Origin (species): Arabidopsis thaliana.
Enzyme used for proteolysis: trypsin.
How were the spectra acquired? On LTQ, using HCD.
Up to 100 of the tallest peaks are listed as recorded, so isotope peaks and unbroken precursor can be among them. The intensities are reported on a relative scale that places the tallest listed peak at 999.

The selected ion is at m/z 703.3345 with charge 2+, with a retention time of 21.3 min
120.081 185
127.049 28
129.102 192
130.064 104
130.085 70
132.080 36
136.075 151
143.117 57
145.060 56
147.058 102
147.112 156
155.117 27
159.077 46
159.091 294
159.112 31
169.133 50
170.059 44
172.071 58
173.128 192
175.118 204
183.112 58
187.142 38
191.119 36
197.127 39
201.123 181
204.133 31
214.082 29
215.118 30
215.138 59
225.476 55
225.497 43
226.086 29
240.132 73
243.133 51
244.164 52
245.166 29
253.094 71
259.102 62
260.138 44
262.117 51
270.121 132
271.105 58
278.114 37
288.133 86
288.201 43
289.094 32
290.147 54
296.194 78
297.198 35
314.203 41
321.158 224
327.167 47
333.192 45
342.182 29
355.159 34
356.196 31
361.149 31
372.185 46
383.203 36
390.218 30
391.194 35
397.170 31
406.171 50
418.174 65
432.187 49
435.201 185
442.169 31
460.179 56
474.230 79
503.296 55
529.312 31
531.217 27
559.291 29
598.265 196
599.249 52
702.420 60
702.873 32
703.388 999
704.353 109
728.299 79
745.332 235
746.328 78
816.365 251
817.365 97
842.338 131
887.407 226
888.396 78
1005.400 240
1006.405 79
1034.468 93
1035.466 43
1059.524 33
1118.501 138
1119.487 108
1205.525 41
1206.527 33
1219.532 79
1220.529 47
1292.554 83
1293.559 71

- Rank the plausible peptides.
  - ISGNFAAFYNC[Propionamide]K (90%)

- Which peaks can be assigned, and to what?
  [(120.081, "F immonium"), (129.102, "y1-H2O"), (130.085, "y1-NH3"), (136.075, "Y immonium"), (147.112, "y1"), (173.128, "a2"), (183.112, "b2-H2O"), (201.123, "b2"), (240.132, "b3-H2O"), (259.102, "int(SGN)"), (290.147, "int(FAA)"), (321.158, "y2"), (355.159, "b4-NH3"), (372.185, "b4"), (406.171, "int(SGNF)"), (418.174, "y3-NH3"), (435.201, "y3"), (598.265, "y4"), (728.299, "y5-NH3"), (745.332, "y5"), (816.365, "y6"), (817.365, "y6 isotope"), (887.407, "y7"), (1034.468, "y8"), (1035.466, "y8 isotope"), (1205.525, "y10"), (1206.527, "y10 isotope"), (1292.554, "y11"), (1293.559, "y11 isotope")]